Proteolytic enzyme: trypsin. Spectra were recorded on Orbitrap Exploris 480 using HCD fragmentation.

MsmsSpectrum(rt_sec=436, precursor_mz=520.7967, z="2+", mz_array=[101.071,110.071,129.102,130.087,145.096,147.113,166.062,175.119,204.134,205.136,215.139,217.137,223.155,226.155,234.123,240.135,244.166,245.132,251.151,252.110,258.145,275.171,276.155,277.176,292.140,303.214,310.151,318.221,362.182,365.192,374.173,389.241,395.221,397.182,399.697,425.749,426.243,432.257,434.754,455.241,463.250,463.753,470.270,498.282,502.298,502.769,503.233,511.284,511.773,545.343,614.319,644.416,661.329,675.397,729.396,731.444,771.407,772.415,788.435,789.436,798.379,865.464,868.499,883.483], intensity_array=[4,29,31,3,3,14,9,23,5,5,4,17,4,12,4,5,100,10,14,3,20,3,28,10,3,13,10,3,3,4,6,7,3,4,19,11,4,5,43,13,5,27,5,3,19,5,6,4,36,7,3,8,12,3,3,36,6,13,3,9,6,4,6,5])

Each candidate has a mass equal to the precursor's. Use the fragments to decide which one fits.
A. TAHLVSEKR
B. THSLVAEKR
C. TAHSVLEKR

C: TAHSVLEKR.

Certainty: 0.99
Peak labels:
ion	m/z
immonium H	110.07
a2	145.10
y1	175.12
b3-H2O	292.14
y2	303.21
b3	310.15
b4	397.18
y7-H2O++	425.75
y7-NH3++	426.24
y3	432.26
y7++	434.75
y8++	470.27
y4	545.34
y5	644.42
y6	731.44
y7	868.50